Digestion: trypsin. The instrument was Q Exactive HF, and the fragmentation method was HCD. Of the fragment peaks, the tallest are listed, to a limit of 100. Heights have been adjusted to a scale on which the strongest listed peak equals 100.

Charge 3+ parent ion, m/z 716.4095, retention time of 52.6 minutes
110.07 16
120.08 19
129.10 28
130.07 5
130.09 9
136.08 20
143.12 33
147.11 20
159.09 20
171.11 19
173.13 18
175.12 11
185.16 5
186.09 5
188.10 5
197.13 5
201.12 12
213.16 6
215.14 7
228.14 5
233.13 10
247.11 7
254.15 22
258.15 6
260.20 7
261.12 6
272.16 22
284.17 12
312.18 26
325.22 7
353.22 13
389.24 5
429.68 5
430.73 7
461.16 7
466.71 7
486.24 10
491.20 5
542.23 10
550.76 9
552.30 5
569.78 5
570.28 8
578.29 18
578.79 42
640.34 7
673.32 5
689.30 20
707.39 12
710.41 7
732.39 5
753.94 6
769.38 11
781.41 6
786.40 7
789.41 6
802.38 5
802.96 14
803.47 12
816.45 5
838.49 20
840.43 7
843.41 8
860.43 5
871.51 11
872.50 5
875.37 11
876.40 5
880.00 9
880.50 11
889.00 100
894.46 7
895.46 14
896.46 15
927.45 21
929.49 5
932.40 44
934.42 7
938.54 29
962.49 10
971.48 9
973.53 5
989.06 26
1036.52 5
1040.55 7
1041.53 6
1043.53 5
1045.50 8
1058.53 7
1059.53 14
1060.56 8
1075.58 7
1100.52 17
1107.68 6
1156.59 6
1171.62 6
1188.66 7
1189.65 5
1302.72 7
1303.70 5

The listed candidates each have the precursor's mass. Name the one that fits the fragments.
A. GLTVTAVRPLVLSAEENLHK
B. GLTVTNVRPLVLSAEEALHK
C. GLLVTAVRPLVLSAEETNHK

Answer: A
Ion matches (b and y): 14 for A, 8 for B and 4 for C.

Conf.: very strong
Peak assignments: [(110.07, "immonium H"), (129.10, "y(1)-H2O"), (130.09, "y(1)-NH3"), (143.12, "a(2)"), (147.11, "y(1)"), (171.11, "b(2)"), (254.15, "b(3)-H2O"), (272.16, "b(3)"), (284.17, "y(2)"), (353.22, "b(4)-H2O"), (640.34, "y(5)"), (710.41, "precursor-H2O+++"), (769.38, "y(6)"), (802.96, "y(14)++"), (840.43, "y(7)"), (880.00, "y(16)-H2O++"), (880.50, "y(16)-H2O++ isotope"), (889.00, "y(16)++"), (927.45, "y(8)"), (938.54, "y(17)++"), (989.06, "y(18)++"), (1040.55, "y(9)"), (1107.68, "b(11)")]
Likely also present: LGFHAM[Oxidation]LGQEIGWFDDHR (3+), giving y(1) 175.12, y(2) 312.18, y(4) 542.23, y(5) 689.30, b(7) 786.40, b(8) 843.41, y(7) 932.40, b(9) 971.48, b(10) 1100.52